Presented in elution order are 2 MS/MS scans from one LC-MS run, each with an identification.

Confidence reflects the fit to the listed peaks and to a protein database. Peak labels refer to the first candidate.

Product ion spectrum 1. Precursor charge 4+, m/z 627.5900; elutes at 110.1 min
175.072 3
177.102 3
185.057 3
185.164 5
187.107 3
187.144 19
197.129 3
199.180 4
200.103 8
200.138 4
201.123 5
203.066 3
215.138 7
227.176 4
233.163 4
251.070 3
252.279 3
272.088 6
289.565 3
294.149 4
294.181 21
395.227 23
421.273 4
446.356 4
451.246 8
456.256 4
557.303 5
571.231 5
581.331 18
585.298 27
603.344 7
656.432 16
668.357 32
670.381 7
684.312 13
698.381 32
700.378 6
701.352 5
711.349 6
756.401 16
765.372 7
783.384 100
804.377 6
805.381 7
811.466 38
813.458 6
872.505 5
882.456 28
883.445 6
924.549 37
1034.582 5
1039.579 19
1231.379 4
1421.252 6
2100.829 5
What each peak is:
294.181: y2 +FK
395.227: y3 +T
581.331: y5 +SV
668.357: y6 +S
783.384: y7 +D
882.456: y8 +V
456.256: b4
585.298: b5 +E
698.381: b6 +L
811.466: b7 +L
924.549: b8 +I
1039.579: b9 +D
756.401: b13^2
765.372: y7-H2O
557.303: a5
175.072: int SS
185.057: int DS-H2O
187.107: int SV
199.180: int LL-CO
201.123: int VT
203.066: int DS
227.176: int LL
Sequence: GERLELLIDKTENLVDSSVTFK isolated at M+1 [strong, 90%]
Mods: none
Theoretical neutral mass: 2505.3326 Da
Neutral mass: 2506.331 Da (M+1 peak)
Residues whose order the peaks leave open: G1-L4, K10-N13, S18-V19, F21-K22

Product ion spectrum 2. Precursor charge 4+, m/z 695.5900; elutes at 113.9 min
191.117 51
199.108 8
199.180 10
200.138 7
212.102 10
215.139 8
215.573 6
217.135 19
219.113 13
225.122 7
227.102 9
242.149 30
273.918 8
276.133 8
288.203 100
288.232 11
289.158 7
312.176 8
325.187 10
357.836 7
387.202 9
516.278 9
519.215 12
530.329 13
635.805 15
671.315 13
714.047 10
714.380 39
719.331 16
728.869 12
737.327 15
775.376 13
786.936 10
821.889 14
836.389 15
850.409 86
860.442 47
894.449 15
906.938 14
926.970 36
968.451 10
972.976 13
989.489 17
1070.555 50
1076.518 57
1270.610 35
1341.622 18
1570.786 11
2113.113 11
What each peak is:
530.329: y4
860.442: y8
989.489: y9 +E
1076.518: y10 +S
1270.610: y12 +GH
635.805: y12^2
1341.622: y13 +A
671.315: y13^2
821.889: y16^2 +GML
850.409: y17^2 +G
906.938: y18^2 +L
219.113: b2 +AF
276.133: b3 +G
737.327: b8
836.389: b9 +V
191.117: a2
242.149: int LAG
Sequence: AFGAGADFVMLGGMLAGHSESGGELIER [strong, 90%]
Mods: none
Theoretical neutral mass: 2778.3105 Da
Mass error: +7.3 ppm
Neutral mass: 2778.331 Da
Residues whose order the peaks leave open: A1-F2, A4-F8, G13-L15, G17-H18, S21-E24, L25-R28

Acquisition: Source species: Homo sapiens. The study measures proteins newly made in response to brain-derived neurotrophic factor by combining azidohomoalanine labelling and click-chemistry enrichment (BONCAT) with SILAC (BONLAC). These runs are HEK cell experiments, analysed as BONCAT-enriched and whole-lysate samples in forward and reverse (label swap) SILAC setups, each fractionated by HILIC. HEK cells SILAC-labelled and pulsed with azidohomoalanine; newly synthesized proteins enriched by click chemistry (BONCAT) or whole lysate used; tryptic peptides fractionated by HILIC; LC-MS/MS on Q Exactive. The sample: material: cultured cells; fraction: HILIC fraction 12. The sample was digested using trypsin. Note that fragmentation was by HCD.